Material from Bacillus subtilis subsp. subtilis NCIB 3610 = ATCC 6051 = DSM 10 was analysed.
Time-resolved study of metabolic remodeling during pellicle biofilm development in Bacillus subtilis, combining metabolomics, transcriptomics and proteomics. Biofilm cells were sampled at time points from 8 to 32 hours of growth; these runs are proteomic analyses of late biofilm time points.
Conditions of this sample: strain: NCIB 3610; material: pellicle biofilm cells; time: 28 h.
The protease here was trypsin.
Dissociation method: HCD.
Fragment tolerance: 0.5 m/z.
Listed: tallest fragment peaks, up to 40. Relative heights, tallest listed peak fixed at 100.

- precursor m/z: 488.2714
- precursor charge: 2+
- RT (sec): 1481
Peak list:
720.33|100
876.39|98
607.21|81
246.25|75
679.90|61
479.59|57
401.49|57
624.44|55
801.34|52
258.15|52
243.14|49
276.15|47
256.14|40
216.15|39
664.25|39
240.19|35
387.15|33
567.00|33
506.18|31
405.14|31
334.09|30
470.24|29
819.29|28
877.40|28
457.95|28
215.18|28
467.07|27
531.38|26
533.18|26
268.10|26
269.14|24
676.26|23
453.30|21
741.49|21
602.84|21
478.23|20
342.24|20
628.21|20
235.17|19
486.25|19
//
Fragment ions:
- b3+, 256.14
- y2+, 276.15
- y3+, 405.14
- b5+, 470.24
- precursor-H2O++, 479.59
- y4+, 506.18
- y5+, 607.21
- y6+, 720.33
- y7+, 819.29
- y8+, 876.39
- y8+ isotope, 877.40
Sequence: VGVLTTEEK (prob. 0.99)
Modifications: none | Formula: C42H74N10O16 | Calculated monoisotopic mass: 974.5284 Da | Matched intensity: 37% | Cleavages seen: 7 of 8 | Observed mass: 974.528 Da | Residues whose order the peaks leave open: E8-K9